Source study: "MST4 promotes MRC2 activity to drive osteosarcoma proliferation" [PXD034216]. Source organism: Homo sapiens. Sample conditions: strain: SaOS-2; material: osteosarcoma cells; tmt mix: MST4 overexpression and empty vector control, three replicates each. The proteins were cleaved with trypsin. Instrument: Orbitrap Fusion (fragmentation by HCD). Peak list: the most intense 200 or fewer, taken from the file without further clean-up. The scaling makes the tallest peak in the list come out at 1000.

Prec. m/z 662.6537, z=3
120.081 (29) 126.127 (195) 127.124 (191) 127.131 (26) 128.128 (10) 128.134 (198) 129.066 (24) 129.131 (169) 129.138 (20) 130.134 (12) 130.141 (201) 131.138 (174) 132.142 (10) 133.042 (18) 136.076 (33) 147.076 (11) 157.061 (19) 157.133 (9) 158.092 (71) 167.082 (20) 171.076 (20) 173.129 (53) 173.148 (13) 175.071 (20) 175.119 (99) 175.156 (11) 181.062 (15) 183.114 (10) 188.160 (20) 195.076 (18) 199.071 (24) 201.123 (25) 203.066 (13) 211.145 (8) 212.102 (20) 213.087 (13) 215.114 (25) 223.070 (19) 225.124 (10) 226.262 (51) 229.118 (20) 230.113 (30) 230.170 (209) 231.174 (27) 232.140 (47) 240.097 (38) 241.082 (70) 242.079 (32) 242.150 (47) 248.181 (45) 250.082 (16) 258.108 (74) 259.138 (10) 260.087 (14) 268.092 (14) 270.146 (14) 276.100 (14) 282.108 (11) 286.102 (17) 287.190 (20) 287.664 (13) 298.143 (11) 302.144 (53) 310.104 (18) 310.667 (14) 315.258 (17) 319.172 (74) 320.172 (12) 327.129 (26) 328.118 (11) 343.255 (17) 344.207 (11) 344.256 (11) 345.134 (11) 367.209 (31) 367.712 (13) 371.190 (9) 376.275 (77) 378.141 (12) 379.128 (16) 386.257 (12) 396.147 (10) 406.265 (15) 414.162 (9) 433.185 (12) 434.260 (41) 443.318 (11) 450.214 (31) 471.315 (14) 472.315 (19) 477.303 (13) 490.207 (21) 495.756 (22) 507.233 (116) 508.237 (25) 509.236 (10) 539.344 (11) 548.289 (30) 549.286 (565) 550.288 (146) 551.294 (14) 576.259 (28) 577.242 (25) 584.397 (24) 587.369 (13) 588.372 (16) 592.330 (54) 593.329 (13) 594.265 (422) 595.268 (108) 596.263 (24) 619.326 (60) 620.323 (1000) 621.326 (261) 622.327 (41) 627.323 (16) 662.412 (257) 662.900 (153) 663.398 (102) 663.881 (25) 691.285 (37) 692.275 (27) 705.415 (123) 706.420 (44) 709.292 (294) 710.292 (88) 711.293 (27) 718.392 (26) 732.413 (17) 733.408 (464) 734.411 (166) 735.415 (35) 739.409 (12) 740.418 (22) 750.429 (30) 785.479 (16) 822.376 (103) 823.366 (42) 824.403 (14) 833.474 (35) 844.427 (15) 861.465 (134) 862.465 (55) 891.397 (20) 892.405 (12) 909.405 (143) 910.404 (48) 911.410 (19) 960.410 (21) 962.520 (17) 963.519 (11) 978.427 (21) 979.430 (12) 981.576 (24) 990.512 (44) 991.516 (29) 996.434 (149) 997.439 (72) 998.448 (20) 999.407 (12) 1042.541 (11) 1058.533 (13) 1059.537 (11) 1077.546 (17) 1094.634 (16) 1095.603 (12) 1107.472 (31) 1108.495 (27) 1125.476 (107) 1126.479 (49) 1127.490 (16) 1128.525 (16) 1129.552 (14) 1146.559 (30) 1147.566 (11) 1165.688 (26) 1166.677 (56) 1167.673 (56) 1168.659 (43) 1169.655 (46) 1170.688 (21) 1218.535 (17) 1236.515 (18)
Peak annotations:
- 120.081: imm. F
- 126.127: reporter ion
- 127.124: reporter ion
- 127.131: reporter ion
- 128.128: reporter ion
- 128.134: reporter ion
- 129.131: reporter ion
- 129.138: reporter ion
- 130.134: reporter ion
- 130.141: reporter ion
- 131.138: reporter ion
- 132.142: reporter ion isotope
- 147.076: int. SS-CO
- 157.061: int. SS-H2O
- 158.092: y1-NH3
- 173.129: int. SL-CO
- 175.071: int. SS
- 175.119: y1
- 183.114: int. SL-H2O
- 201.123: int. SL
- 203.066: int. DS
- 215.114: y2-NH3
- 229.118: int. LD
- 230.113: int. QE-CO
- 230.170: tag ion
- 231.174: tag ion isotope
- 232.140: y2
- 240.097: int. QE-H2O
- 242.079: int. DSG-H2O
- 242.150: int. LQ
- 258.108: int. QE
- 260.087: int. DSG
- 276.100: int. SGM
- 287.190: b1
- 302.144: y3-NH3
- 319.172: y3
- 320.172: y3 isotope
- 371.190: int. LQE
- 406.265: a2
- 433.185: y4-NH3
- 434.260: b2
- 450.214: y4
- 490.207: y5-NH3
- 507.233: y5
- 508.237: y5 isotope
- 509.236: y5 2nd isotope
- 549.286: b3
- 550.288: b3 isotope
- 551.294: b3 2nd isotope
- 576.259: y6-H2O
- 577.242: y6-NH3
- 592.330: a4
- 593.329: a4 isotope
- 594.265: y6
- 595.268: y6 isotope
- 620.323: b4
- 621.326: b4 isotope
- 622.327: b4 2nd isotope
- 691.285: y7-H2O
- 705.415: a5
- 706.420: a5 isotope
- 709.292: y7
- 710.292: y7 isotope
- 711.293: y7 2nd isotope
- 733.408: b5
- 734.411: b5 isotope
- 735.415: b5 2nd isotope
- 822.376: y8
- 833.474: a6
- 861.465: b6
- 862.465: b6 isotope
- 891.397: y9-H2O
- 892.405: y9-H2O isotope
- 909.405: y9
- 910.404: y9 isotope
- 911.410: y9 2nd isotope
- 978.427: y10-H2O
- 979.430: y10-H2O isotope
- 990.512: b7
- 991.516: b7 isotope
- 996.434: y10
- 997.439: y10 isotope
- 998.448: y10 2nd isotope
- 1077.546: b8
- 1107.472: y11-H2O
- 1125.476: y11
- 1126.479: y11 isotope
- 1127.490: y11 2nd isotope
- 1146.559: b9-H2O
- 1147.566: b9-H2O isotope
- 1236.515: y12-NH3
ID: (tmt)-GFDALQESSLDSGMSGR, probability 0.99
PTMs: a TMT 6/10/11-plex tag on the N-terminus | Calculated monoisotopic mass: 1984.9363 Da | Error: +1.5 ppm | Intensity explained: 76% | Bond coverage: 16 of 16 | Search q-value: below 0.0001 | From protein: E1A-binding protein p400 (EP400, Q96L91) | Position in protein: 920-936 | Protein's organism: Homo sapiens